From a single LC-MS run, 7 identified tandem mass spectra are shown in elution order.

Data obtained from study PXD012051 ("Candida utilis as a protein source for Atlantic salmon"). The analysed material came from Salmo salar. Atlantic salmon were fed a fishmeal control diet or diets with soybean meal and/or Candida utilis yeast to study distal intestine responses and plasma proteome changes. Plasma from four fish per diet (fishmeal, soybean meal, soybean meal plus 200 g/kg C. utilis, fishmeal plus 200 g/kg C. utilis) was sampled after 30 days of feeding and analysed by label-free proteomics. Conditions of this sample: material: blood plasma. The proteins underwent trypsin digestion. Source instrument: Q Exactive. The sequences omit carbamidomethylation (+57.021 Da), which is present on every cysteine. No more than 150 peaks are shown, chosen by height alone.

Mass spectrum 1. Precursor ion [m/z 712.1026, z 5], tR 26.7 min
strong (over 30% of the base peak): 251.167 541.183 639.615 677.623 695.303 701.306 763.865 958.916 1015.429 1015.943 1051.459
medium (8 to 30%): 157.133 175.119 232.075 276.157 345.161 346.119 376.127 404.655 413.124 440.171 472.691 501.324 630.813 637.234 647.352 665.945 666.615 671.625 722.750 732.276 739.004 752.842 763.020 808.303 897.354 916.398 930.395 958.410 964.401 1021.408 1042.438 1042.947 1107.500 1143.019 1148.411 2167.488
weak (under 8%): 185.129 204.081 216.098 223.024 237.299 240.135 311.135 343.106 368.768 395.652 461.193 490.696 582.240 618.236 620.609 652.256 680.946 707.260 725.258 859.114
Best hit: HCDQPSTATNCAIANGGCDHECQNNKDGLRR - 90%
Molecular formula: C136H218N52O53S4
Cleavages seen: 12 of 30
Protein match: Vitamin K-dependent protein C (proc, A0A1S3LUK3)
Position in protein: 118-148
Order taken from the database: H1-D3, P5-S6, T7-A8, T9-C11, I13-A14, G16-D19, H20-E21, C22-D27, G28-R30
Interpreted peaks:
175.119 y1
501.324 y4
251.167 y4++
630.813 y10++
763.865 y12++
958.410 y16++
1015.429 y17++
1107.500 y19++
1143.019 y20++
413.124 b3
541.183 b4
725.258 b6
897.354 b8
1042.438 y18-NH3++
707.260 b6-H2O
808.303 b7-H2O
404.655 b7-H2O++
440.171 b8-H2O++
490.696 b9-H2O++
345.161 internal CAI
346.119 internal NCA
376.127 internal TNC
958.916 y16++ isotope
1042.947 y18-NH3++ isotope

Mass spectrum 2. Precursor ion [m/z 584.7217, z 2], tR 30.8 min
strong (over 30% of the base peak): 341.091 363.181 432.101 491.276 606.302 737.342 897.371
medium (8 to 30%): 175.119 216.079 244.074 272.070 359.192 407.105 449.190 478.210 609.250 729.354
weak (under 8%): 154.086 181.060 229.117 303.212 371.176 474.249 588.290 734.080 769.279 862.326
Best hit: (-17.03)-QCCMDGMRK - 99%
Molecular formula: C43H73N15O15S4
Cleavages seen: 5 of 8
Order taken from the database: Q1-C2, G6-M7, R8-K9
Interpreted peaks:
303.212 y2
491.276 y4
606.302 y5
737.342 y6
897.371 y7
449.190 y7++
272.070 b2
432.101 b3
474.249 y4-NH3
588.290 y5-H2O
244.074 a2
407.105 internal CMD

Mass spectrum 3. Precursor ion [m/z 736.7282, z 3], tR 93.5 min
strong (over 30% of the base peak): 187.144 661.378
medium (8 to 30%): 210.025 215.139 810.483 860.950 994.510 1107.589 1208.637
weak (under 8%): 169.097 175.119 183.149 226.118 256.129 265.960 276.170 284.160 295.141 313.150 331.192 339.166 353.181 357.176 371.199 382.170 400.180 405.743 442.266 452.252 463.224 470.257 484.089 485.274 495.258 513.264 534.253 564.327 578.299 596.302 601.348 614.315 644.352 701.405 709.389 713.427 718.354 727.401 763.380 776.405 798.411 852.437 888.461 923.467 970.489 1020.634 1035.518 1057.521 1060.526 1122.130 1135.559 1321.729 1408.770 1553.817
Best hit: TISSVPAGSSLTLAFDPGFKGR - 99%
Molecular formula: C99H158N26O31
Cleavages seen: 12 of 21
Protein match: Uncharacterized protein isoform X1 (LOC106581121, A0A1S3NSH8)
Position in protein: 131-152
Order taken from the database: T1-I2, S3-V5, P6-S9, G18-G21
Interpreted peaks:
175.119 y1
564.327 y5
661.378 y6
331.192 y6++
776.405 y7
923.467 y8
994.510 y9
1107.589 y10
1208.637 y11
1321.729 y12
1408.770 y13
860.950 y17++
215.139 b2
644.352 y6-NH3
596.302 y11-NH3++
852.437 y17-NH3++
284.160 b3-H2O
371.199 b4-H2O
470.257 b5-H2O
187.144 a2
169.097 internal PA
226.118 internal PAG
276.170 internal FK
313.150 internal PAGS
400.180 internal PAGSS
513.264 internal PAGSSL

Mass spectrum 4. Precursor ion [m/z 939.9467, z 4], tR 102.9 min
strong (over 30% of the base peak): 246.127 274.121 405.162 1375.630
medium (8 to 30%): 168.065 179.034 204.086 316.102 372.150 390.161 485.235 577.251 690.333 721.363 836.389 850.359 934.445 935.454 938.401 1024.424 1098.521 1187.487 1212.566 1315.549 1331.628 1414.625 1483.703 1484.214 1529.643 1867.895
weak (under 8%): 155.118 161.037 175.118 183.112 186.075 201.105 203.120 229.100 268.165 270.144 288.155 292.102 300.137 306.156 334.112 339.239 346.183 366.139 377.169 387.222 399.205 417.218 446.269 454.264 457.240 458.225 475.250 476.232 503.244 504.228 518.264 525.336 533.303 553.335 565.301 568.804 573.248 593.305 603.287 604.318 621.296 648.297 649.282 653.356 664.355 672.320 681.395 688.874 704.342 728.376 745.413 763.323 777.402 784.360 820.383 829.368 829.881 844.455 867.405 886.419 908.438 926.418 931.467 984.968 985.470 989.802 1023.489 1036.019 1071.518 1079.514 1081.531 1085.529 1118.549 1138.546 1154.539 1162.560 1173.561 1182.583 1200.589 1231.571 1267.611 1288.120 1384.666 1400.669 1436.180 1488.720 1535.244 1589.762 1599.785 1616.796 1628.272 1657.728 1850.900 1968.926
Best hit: CIMVSVTPAHSLDYTLTPLKDVQYSSCLCANGR - 90%
Molecular formula: C160H258N44O52S4
Cleavages seen: 19 of 32
Protein match: Alpha-2-macroglobulin (LOC106580921, A0A1S3NRT6)
Position in protein: 836-868
Order taken from the database: C1-I2, S5-V6, P8-D13, Y14-L16, P18-L19, C27-L28, N31-G32
Interpreted peaks:
175.118 y1
346.183 y3
417.218 y4
577.251 y5
850.359 y7
1024.424 y9
1187.487 y10
1315.549 y11
1414.625 y12
1529.643 y13
1657.728 y14
829.368 y14++
1867.895 y16
934.445 y16++
1968.926 y17
984.968 y17++
1173.561 y20++
1483.703 y26++
274.121 b2
405.162 b3
504.228 b4
690.333 b6
649.282 y11-H2O++
573.248 b5-H2O
672.320 b6-H2O
246.127 a2
377.169 a3
476.232 a4
935.454 p-H2O++++
270.144 internal TPA
288.155 internal SVT
306.156 internal PAH
339.239 internal PLK
387.222 internal VSVT
454.264 internal PLKD
553.335 internal PLKDV
621.296 internal PAHSLD
681.395 internal PLKDVQ
985.470 y17++ isotope
1484.214 y26++ isotope
Probable second peptide in the scan: SSNTIYNYVDGMSSALR (2+, m/z 939.44): b4 390.161, y4 446.269, b5 503.244, y5 533.303, y7 721.363, y8 836.389, y10 1098.521, y11 1212.566, y12 1375.630, y13 1488.720, y14 1589.762

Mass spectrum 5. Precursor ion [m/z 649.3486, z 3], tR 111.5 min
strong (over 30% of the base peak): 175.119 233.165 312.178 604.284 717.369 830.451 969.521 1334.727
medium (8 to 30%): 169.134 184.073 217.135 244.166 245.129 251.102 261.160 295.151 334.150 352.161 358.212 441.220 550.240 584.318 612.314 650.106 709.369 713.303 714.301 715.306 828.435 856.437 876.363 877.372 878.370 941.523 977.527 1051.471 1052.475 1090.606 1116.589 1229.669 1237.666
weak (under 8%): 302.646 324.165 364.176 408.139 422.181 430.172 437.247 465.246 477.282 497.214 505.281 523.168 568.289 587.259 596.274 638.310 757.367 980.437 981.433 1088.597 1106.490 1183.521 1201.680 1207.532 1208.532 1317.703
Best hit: FIVDHPFLFLIYEHR - 99%
Molecular formula: C97H136N22O21
Cleavages seen: 11 of 14
Protein match: Heparin cofactor 2 (LOC106580206, A0A1S3NM66)
Position in protein: 483-497
Order taken from the database: F1-I2, V3-H5
Interpreted peaks:
175.119 y1
312.178 y2
441.220 y3
604.284 y4
302.646 y4++
717.369 y5
830.451 y6
977.527 y7
1090.606 y8
1237.666 y9
1334.727 y10
261.160 b2
612.314 b5
709.369 b6
856.437 b7
969.521 b8
1116.589 b9
1229.669 b10
295.151 y2-NH3
587.259 y4-NH3
1317.703 y10-NH3
233.165 a2
584.318 a5
828.435 a7
941.523 a8
1088.597 a9
1201.680 a10
217.135 internal PF-CO
245.129 internal PF
352.161 internal VDH
358.212 internal PFL
430.172 internal YEH
465.246 internal IVDH
497.214 internal DHPF
505.281 internal PFLF

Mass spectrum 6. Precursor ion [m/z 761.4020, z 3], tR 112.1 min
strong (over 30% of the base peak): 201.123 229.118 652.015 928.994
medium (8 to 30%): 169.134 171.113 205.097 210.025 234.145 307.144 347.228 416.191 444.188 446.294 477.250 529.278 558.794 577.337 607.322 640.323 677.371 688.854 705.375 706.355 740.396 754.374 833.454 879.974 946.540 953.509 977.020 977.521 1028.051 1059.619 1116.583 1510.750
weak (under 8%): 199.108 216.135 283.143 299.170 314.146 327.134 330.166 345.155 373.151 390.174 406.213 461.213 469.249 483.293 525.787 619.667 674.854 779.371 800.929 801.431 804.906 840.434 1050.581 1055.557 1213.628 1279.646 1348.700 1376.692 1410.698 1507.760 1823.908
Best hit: DITPPGTPRPAYIYYMVLSK - 90%
Molecular formula: C107H164N24O29S
Cleavages seen: 9 of 19
Order taken from the database: D1-I2, G6-T7, P8-Y14, S19-K20
Interpreted peaks:
234.145 y2
347.228 y3
446.294 y4
577.337 y5
740.396 y6
800.929 y13++
879.974 y15++
977.020 y17++
229.118 b2
330.166 b3
216.135 y2-H2O
201.123 a2
801.431 y13++ isotope
977.521 y17++ isotope
Probable second peptide in the scan: FGANAILGVSLAVCK (2+, m/z 760.42): b2 205.097, y2 307.144, b4 390.174, y3 406.213, b5 461.213, y4 477.250, y8 833.454, y9 946.540, y10 1059.619

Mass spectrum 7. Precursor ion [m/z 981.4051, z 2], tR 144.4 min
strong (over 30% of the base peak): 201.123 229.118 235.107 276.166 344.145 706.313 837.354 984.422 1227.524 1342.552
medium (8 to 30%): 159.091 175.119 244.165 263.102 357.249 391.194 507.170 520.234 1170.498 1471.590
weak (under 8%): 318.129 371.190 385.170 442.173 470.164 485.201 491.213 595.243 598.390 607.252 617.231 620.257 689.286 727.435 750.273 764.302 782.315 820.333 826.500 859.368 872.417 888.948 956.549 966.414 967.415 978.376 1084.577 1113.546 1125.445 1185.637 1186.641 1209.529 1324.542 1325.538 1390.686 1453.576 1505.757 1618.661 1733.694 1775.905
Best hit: DIDFEDGWFMWEDTR - 99%
Molecular formula: C89H116N20O29S
Cleavages seen: 13 of 14
Order taken from the database: D1-I2
Interpreted peaks:
175.119 y1
276.166 y2
391.194 y3
520.234 y4
706.313 y5
837.354 y6
984.422 y7
1170.498 y8
1227.524 y9
1342.552 y10
1471.590 y11
1618.661 y12
1733.694 y13
229.118 b2
344.145 b3
491.213 b4
620.257 b5
978.376 b8
1125.445 b9
689.286 y5-NH3
820.333 y6-NH3
966.414 y7-H2O
1324.542 y10-H2O
1453.576 y11-H2O
201.123 a2
235.107 internal DF-CO
263.102 internal DF
318.129 internal MW
507.170 internal DFED
159.091 imm W
967.415 y7-H2O isotope
1325.538 y10-H2O isotope